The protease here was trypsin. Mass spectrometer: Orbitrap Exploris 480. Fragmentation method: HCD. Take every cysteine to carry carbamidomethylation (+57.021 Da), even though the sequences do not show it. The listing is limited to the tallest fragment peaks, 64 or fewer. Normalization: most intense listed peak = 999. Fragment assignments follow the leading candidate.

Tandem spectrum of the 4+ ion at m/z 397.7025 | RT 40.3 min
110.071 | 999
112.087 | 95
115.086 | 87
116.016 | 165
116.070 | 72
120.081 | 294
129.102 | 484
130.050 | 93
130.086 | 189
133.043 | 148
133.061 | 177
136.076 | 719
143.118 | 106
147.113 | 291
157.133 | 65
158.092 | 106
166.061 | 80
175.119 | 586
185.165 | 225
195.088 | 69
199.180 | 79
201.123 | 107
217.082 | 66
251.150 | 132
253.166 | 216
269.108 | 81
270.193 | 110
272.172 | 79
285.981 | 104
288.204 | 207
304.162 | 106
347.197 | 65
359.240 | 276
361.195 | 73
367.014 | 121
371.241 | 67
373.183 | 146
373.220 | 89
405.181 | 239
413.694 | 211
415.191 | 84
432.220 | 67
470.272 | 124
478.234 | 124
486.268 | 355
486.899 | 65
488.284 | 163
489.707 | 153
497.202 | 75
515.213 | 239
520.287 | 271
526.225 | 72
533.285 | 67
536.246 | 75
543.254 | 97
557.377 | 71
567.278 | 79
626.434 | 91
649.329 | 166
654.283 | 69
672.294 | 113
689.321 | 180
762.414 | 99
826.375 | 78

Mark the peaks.
110.071 → H immonium
136.076 → Y immonium
175.119 → y1
486.268 → b4
405.181 → y6-NH3^2+
515.213 → internal EQQE
253.166 → b2-NH3
413.694 → y6^2+
689.321 → y5
649.329 → b5
373.183 → internal RTD
251.150 → internal IH
672.294 → y5-NH3
270.193 → b2
158.092 → y1-NH3
304.162 → y2
762.414 → b6
543.254 → y4-NH3
112.087 → R-NH3 immonium
415.191 → y3-NH3
826.375 → y6
536.246 → internal RTDY
432.220 → y3
371.241 → b3
217.082 → internal TD

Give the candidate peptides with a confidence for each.
LRTDYIHEQQER [99%]

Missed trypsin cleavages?
Missed cleavages: 1; C-terminal to R2.

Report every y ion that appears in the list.
y1, y2, y3, y5 and y6.